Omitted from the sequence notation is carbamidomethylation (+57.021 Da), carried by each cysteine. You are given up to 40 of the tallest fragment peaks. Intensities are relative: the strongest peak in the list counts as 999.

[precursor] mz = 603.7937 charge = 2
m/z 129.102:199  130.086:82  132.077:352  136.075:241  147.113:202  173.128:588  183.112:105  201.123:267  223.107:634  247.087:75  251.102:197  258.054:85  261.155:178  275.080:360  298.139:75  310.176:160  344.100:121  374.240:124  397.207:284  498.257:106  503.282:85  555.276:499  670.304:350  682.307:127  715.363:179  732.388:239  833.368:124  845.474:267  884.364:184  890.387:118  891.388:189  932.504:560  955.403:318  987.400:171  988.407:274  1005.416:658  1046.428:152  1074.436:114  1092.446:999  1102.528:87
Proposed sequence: NCSLQTELNK - 99%
Modified residues: only the fixed ones; Calculated monoisotopic mass: 1205.5710 Da; Intensity explained: 27%; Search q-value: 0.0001; Measured neutral mass: 1205.573 Da; Stretches of unproven order: N1-C2, Q5-T6
Peak assignments:
129.102,y1-H2O
130.086,y1-NH3
147.113,y1
247.087,a2
258.054,b2-NH3
261.155,y2
275.080,b2
344.100,b3-H2O
374.240,y3
503.282,y4
715.363,y6-NH3
732.388,y6
845.474,y7
932.504,y8

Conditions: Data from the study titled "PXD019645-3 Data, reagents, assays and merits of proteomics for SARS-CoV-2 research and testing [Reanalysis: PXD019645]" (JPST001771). Experimental condition: material: cells. Cleavage enzyme: trypsin. Recorded on Orbitrap Fusion Lumos.